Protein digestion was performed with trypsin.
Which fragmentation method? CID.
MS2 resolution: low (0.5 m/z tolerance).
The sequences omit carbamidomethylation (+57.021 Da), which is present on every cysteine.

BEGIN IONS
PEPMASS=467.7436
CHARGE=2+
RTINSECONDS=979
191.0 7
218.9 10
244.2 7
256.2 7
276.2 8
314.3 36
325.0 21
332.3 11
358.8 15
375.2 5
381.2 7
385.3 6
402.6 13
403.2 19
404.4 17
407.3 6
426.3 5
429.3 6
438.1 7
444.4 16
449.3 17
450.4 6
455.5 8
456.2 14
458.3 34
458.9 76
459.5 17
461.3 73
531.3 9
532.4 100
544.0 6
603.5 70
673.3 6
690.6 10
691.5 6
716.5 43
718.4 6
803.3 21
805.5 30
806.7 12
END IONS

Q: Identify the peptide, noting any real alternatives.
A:
- MSLAAGGATR (confidence 0.99)

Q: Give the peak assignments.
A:
| m/z | ion |
|---|---|
| 191.0 | a2 |
| 218.9 | b2 |
| 276.2 | y2 |
| 314.3 | b3-H2O |
| 332.3 | b3 |
| 358.8 | y8 2+ |
| 375.2 | a4 |
| 385.3 | b4-H2O |
| 402.6 | y9 2+ |
| 403.2 | b4 |
| 456.2 | b5-H2O |
| 458.9 | precursor-H2O 2+ |
| 461.3 | y5 |
| 531.3 | b6 |
| 532.4 | y6 |
| 603.5 | y7 |
| 716.5 | y8 |
| 803.3 | y9 |

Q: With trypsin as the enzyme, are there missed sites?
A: The peptide contains none.

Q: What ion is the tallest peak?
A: m/z 532.4 is identified as y6, representing the last 6 residues (AGGATR), charge 1+.

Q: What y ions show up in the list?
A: y2, y5, y6, y7, y8 and y9.

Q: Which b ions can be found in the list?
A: b2, b3, b4 and b6.